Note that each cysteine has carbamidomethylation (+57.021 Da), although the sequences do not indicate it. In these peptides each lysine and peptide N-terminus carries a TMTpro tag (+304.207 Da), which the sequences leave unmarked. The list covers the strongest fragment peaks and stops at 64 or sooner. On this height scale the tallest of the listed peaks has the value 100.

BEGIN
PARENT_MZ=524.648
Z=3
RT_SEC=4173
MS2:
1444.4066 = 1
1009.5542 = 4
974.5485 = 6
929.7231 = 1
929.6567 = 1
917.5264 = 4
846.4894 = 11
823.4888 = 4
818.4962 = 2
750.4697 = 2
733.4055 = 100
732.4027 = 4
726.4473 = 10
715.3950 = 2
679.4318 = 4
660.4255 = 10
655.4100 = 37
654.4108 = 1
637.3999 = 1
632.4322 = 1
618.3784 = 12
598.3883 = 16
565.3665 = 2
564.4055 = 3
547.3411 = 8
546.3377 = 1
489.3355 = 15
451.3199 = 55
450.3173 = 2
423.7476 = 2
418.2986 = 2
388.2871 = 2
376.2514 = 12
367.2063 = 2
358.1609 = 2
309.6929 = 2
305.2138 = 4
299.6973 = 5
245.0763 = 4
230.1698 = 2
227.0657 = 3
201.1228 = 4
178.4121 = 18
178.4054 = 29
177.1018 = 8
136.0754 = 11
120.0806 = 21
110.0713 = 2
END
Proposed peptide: ALEDLAGFK [low, 50%]; else AIEDLAGFK [low, 50%]
Precursor neutral mass: 1570.922 Da
Fragment matches, assuming the first:
451.3199,y(1)
598.3883,y(2)
299.6973,y(2)^2
655.4100,y(3)
726.4473,y(4)
376.2514,b(1)
489.3355,b(2)
618.3784,b(3)
733.4055,b(4)
846.4894,b(5)
917.5264,b(6)
974.5485,b(7)
637.3999,y(3)-H2O
715.3950,b(4)-H2O
818.4962,a(5)
227.0657,internal ED-H2O
245.0763,internal ED
358.1609,internal LED
120.0806,imm F
305.2138,tag ion

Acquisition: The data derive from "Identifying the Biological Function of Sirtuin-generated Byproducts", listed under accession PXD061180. The specimen is from Homo sapiens. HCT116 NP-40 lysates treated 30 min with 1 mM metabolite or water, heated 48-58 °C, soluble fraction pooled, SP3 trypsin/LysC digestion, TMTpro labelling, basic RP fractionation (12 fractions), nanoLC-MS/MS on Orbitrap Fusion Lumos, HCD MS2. Cleavage enzyme: trypsin. Recorded with HCD fragmentation (instrument: Orbitrap Fusion Lumos).